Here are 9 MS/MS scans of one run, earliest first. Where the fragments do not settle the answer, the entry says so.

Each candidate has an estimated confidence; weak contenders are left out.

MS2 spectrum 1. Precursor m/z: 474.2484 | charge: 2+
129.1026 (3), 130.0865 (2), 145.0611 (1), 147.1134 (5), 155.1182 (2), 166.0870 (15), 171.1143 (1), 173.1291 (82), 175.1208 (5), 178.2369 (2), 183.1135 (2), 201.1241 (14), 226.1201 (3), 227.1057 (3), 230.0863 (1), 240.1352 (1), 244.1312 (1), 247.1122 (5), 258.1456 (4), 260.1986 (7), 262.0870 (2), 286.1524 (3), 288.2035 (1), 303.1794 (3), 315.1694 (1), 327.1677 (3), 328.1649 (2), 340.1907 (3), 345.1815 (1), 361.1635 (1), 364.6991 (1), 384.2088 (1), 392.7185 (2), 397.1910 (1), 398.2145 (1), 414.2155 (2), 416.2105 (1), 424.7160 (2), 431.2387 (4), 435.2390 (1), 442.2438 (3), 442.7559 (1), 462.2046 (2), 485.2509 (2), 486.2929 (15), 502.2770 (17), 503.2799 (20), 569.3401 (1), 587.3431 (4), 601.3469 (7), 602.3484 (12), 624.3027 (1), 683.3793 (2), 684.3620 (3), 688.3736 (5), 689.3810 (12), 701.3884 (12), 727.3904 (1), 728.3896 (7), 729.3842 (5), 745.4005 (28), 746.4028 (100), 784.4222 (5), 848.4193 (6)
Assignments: y1-H2O at 129.1026; y1-NH3 at 130.0865; y1 at 147.1134; b2-CH4SO at 183.1135; b2 at 247.1122; y2 at 260.1986; y7-CH4SO++ at 392.7185; y7++ at 424.7160; b4 at 462.2046; y4 at 486.2929; y5 at 587.3431; b6-CH4SO at 624.3027; y6-H2O at 683.3793; y6-NH3 at 684.3620; y6 at 701.3884; y7-CH4SO at 784.4222; y7 at 848.4193
Match: VM[Oxidation]NTPEIK, probability 90%
PTMs: oxidation on M2 | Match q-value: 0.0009 | Precursor neutral mass: 946.482 Da | Order taken from the database: P5-E6
Likely also present: SLGSVAQQR (2+, m/z 473.26): y1 at 175.1208; b2 at 201.1241; b3 at 258.1456; y2 at 303.1794; b4 at 345.1815; y3 at 431.2387; y4 at 502.2770; y5 at 601.3469; y6 at 688.3736; y7 at 745.4005

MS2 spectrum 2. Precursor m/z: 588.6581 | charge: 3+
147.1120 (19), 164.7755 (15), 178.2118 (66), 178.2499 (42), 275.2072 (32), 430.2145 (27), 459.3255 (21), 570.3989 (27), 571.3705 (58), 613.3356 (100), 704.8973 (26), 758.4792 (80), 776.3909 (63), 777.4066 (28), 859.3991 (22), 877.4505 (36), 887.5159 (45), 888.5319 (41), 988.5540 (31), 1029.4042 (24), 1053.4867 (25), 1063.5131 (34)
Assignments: y1 at 147.1120; y2 at 275.2072; b8-H2O++ at 430.2145; y4 at 459.3255; b6 at 613.3356; y7 at 758.4792; b7 at 776.3909; b8 at 877.4505; y8 at 887.5159; y9 at 988.5540; b10 at 1063.5131
Match: KGQEVAYTEGIEAIKK, probability 99%
PTMs: none | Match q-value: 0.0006 | Precursor neutral mass: 1762.952 Da | Order taken from the database: K1-A6, I11-E12, A13-I14

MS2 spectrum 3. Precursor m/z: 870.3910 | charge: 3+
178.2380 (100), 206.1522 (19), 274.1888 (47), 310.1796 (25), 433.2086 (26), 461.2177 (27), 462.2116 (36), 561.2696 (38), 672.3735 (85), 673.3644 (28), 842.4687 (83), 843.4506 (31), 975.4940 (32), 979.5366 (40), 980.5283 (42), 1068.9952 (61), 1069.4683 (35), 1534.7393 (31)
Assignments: y2 at 274.1888; y6 at 672.3735; y8 at 842.4687; y9 at 979.5366; y14 at 1534.7393
Match: DDGTSAGGHYNPEDVDHGLPTAEVR, probability 60%; or other, probability 40%
Precursor neutral mass: 2608.151 Da

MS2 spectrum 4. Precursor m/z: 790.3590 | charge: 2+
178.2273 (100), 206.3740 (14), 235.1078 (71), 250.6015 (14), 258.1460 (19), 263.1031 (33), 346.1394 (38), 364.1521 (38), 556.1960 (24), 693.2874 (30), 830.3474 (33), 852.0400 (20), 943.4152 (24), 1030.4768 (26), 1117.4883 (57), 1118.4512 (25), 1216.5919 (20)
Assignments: a2 at 235.1078; y2-NH3 at 258.1460; b2 at 263.1031; b3-H2O at 346.1394; b3 at 364.1521; y6 at 693.2874; y7 at 830.3474; y8 at 943.4152; y9 at 1030.4768; y10 at 1117.4883
Match: DFTVSSLHGDMDQK, probability 99%
PTMs: none | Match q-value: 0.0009 | Precursor neutral mass: 1578.703 Da | Order taken from the database: D1-F2, G9-K14

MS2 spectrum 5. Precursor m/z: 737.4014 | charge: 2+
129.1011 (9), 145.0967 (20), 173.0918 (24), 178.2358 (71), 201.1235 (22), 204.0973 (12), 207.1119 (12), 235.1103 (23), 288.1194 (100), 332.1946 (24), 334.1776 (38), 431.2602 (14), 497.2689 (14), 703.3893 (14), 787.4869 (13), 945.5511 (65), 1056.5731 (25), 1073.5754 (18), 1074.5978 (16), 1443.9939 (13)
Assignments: y1-H2O at 129.1011; a2 at 145.0967; b2 at 173.0918; b3 at 288.1194; y3 at 332.1946; y4 at 431.2602; y10 at 945.5511; y11-NH3 at 1056.5731; y11 at 1073.5754
Match: TADLQGTTAALVGQK, probability 90%
PTMs: none | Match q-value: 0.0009 | Precursor neutral mass: 1472.788 Da | Order taken from the database: T1-A2, G6-L11, G13-K15

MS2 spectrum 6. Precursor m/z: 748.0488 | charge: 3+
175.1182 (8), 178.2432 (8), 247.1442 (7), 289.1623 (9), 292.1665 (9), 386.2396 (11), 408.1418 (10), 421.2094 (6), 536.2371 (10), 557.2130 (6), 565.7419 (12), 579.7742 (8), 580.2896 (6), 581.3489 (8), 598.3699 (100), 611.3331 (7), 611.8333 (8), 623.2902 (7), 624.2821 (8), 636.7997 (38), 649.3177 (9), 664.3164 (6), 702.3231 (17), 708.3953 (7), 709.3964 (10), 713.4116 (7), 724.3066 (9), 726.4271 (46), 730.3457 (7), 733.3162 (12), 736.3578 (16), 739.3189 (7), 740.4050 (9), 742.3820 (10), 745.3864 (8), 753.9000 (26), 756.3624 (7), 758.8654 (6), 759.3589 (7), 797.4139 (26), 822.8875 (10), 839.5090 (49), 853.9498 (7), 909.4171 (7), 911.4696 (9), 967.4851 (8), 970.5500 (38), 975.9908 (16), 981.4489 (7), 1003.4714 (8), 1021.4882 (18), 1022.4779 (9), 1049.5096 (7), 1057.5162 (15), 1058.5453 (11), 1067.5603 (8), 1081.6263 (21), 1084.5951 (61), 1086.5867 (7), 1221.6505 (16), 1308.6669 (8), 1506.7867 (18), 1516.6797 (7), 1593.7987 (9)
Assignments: y1 at 175.1182; y2 at 289.1623; b2 at 292.1665; internal-YED at 408.1418; b3 at 421.2094; b4 at 536.2371; b10++ at 579.7742; y5-NH3 at 581.3489; y5 at 598.3699; y10++ at 611.3331; y10++ isotope at 611.8333; b11++ at 636.7997; b5 at 649.3177; b12++ at 702.3231; y6-NH3 at 709.3964; y6 at 726.4271; b6 at 736.3578; p-NH3+++ at 742.3820; y13-NH3++ at 745.3864; y13++ at 753.9000; b13++ at 758.8654; y14++ at 797.4139; b14++ at 822.8875; y7 at 839.5090; y15++ at 853.9498; y16++ at 911.4696; y17-NH3++ at 967.4851; y8 at 970.5500; y17++ at 975.9908; b9-H2O at 1003.4714; b9 at 1021.4882; y18++ at 1057.5162; y9-NH3 at 1067.5603; y9 at 1084.5951; y10 at 1221.6505; y11 at 1308.6669; y13 at 1506.7867; y14 at 1593.7987
Match: KYEDISPTSHNMLQPLVNR, probability 99%
PTMs: none | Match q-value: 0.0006 | Precursor neutral mass: 2241.125 Da | Order taken from the database: P7-T8, P15-V17

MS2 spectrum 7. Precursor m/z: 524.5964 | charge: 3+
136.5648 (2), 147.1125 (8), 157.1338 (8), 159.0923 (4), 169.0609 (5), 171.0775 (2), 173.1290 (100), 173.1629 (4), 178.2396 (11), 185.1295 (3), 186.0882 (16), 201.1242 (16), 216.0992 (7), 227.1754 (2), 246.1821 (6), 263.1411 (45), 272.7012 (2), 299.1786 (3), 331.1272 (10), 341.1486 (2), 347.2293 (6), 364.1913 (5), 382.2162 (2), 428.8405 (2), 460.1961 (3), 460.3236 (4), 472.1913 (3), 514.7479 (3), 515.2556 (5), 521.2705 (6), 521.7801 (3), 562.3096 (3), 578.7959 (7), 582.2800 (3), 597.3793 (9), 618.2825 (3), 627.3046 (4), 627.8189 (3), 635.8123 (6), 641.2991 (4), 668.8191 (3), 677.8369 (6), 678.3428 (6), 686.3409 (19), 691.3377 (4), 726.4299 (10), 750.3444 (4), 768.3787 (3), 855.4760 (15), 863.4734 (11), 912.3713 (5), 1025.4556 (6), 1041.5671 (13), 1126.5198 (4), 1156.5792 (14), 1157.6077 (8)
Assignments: y1 at 147.1125; immonium W at 159.0923; a2 at 173.1290; b2 at 201.1242; internal-TN at 216.0992; y2 at 246.1821; internal-TND at 331.1272; y3 at 347.2293; y4 at 460.3236; y8++ at 521.2705; y9++ at 578.7959; y5 at 597.3793; y10-NH3++ at 627.3046; y10++ at 635.8123; y11++ at 686.3409; y6 at 726.4299; y7 at 855.4760; y9 at 1156.5792
Match: SITNDWEEHLTVK, probability 99%
PTMs: none | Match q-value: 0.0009 | Precursor neutral mass: 1570.767 Da | Order taken from the database: S1-I2

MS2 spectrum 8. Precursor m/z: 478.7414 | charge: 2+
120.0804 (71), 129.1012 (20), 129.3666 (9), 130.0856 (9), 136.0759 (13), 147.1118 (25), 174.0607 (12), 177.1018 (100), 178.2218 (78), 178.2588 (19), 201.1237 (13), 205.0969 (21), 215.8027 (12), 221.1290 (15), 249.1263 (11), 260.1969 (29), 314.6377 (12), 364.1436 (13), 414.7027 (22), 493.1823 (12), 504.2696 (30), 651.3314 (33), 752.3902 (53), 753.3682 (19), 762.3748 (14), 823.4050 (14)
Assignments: immonium F at 120.0804; y1-H2O at 129.1012; y1-NH3 at 130.0856; y1 at 147.1118; a2 at 177.1018; b2 at 205.0969; y2 at 260.1969; y4 at 504.2696; y5 at 651.3314; y6 at 752.3902
Match: GFTFDELK, probability 99%
PTMs: none | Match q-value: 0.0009 | Precursor neutral mass: 955.468 Da | Order taken from the database: G1-F2, D5-E6

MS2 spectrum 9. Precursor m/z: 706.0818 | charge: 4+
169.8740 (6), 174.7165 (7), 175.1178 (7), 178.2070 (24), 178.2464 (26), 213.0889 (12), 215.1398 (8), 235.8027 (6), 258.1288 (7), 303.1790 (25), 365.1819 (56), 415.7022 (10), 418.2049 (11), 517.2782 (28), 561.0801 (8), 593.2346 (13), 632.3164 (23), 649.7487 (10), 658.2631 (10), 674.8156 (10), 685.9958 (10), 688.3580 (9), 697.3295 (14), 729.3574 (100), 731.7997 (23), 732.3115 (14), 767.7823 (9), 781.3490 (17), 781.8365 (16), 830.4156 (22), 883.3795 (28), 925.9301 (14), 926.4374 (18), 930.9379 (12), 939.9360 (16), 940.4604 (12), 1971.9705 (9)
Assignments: y1 at 175.1178; internal-PD at 213.0889; internal-LT at 215.1398; y3 at 303.1790; y7++ at 365.1819; y8++ at 415.7022; y4 at 418.2049; y5 at 517.2782; b11-NH3++ at 649.7487; b11++ at 658.2631; y19+++ at 697.3295; y7 at 729.3574; b12++ at 731.7997; b6 at 732.3115; y8 at 830.4156; b15++ at 883.3795; b16++ at 939.9360
Match: EETEKDGEEHMFVFGLLTPDVDGAR, probability 90%
PTMs: none | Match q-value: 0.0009 | Precursor neutral mass: 2820.298 Da | Order taken from the database: E1-D6, G7-M11, V13-G15, P19-D20, G23-A24

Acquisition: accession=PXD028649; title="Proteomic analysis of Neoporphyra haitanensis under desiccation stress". This sample is of Pyropia haitanensis origin. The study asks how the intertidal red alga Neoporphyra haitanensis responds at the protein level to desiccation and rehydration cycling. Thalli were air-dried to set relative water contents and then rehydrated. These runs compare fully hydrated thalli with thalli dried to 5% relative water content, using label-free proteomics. Sample conditions: material: thalli; treatment: hydrated (control). Peptides were produced with trypsin as the protease. For these measurements the instrument was Orbitrap Fusion Lumos and fragmentation was done by HCD.